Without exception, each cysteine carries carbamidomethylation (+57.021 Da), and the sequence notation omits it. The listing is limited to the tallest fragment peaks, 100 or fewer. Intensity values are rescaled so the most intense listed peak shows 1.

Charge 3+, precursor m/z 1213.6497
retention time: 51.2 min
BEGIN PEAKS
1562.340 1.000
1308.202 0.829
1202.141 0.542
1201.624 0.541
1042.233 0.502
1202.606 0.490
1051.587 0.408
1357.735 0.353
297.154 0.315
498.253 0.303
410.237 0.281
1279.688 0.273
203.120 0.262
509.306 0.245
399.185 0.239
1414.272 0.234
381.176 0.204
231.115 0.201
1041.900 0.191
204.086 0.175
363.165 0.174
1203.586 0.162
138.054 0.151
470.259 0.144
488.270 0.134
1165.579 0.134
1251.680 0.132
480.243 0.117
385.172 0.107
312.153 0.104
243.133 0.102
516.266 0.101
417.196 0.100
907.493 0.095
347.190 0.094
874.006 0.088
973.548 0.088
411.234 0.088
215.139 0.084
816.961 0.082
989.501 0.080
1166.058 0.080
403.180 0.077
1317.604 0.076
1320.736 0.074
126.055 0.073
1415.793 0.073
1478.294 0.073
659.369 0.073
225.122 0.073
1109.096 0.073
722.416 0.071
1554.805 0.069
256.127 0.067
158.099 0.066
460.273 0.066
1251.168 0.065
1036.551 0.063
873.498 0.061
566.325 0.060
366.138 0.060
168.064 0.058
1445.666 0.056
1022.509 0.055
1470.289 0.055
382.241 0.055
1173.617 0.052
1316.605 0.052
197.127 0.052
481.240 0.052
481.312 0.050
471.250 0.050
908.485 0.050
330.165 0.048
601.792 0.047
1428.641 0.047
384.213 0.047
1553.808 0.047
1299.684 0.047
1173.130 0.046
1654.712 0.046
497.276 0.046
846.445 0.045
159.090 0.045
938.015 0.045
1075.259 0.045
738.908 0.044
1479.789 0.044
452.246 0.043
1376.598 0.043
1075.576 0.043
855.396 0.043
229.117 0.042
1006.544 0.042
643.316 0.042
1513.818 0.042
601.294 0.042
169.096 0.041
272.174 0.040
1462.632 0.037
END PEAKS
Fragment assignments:
272.17 → y2
1320.74 → y14
738.91 → y15²⁺
816.96 → y17²⁺
873.50 → y18²⁺
938.02 → y19²⁺
973.55 → y20²⁺
1051.59 → y22²⁺
1109.10 → y23²⁺
1173.13 → y24²⁺
1201.62 → y25²⁺
1251.17 → y26²⁺
1279.69 → y27²⁺
1308.20 → y28²⁺
1357.74 → y29²⁺
1414.27 → y30²⁺
1478.29 → y31²⁺
1513.82 → y32²⁺
1562.34 → y33²⁺
243.13 → b2
330.17 → b3
417.20 → b4
516.27 → b5
411.23 → y4-NH3
1299.68 → y28-NH3²⁺
1553.81 → y33-NH3²⁺
225.12 → b2-H2O
312.15 → b3-H2O
399.19 → b4-H2O
498.25 → b5-H2O
907.49 → b9-H2O
908.49 → b9-NH3
1006.54 → b10-H2O
215.14 → a2
488.27 → a5
169.10 → int(PA)
197.13 → int(VP)
229.12 → int(VE)
297.15 → int(PAQ)
410.24 → int(PAQL)
509.31 → int(PAQLV)
566.33 → int(PAQLVG)
874.01 → y18²⁺ iso1
1251.68 → y26²⁺ iso1
Likeliest peptide: ELSSVPAQLVGGVGQDGVAELGVRPGGGPVSVELVGPR
Estimated confidence: 99%
Stretches of unproven order: E1-L2, G17-V18, G22-V23, P25-G36, P37-R38

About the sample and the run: The sample is from Homo sapiens. Fragmentation | HCD.